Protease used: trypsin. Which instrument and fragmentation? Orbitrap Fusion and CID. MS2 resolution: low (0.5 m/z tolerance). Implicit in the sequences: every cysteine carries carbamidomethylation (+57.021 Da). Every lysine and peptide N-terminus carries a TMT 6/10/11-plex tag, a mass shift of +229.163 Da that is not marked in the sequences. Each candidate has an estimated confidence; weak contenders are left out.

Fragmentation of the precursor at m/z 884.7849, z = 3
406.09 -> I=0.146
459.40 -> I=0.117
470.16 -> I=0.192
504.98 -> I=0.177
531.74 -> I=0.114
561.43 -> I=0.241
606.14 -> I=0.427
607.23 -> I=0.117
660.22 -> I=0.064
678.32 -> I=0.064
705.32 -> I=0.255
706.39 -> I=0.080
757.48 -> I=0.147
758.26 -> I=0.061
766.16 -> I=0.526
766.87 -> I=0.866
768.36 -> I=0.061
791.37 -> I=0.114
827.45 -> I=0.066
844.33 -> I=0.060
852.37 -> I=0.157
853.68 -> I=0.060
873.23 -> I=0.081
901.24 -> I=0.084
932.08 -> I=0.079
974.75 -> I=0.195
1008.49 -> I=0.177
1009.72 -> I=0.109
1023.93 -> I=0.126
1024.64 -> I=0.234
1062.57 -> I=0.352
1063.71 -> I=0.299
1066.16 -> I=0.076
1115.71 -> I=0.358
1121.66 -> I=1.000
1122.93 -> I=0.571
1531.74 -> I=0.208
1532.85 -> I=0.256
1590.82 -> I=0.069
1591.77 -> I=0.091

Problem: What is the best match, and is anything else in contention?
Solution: SPYTLCGLPEDQPLFVTVCAR [confident, 99%]

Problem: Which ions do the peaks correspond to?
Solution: 406.09 (y3), 531.74 (y9++), 561.43 (b8++), 606.14 (y5), 607.23 (y5 isotope), 660.22 (b4-H2O), 678.32 (b4), 705.32 (y6), 706.39 (y6 isotope), 757.48 (y13-H2O++), 766.87 (y13++), 791.37 (b5), 844.33 (b13++), 852.37 (y7), 901.24 (b14++), 974.75 (b15++), 1008.49 (b7), 1023.93 (b16++), 1062.57 (y9), 1063.71 (y9 isotope), 1121.66 (b8), 1531.74 (y13), 1590.82 (b12)

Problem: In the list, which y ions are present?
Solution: y3, y5, y6, y7, y9 and y13.

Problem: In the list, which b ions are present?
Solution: b4, b5, b7, b8, b12, b13, b14, b15 and b16.

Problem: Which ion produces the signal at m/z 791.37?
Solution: mz=791.37; ion=b5; description=the first 5 residues (SPYTL), charge 1+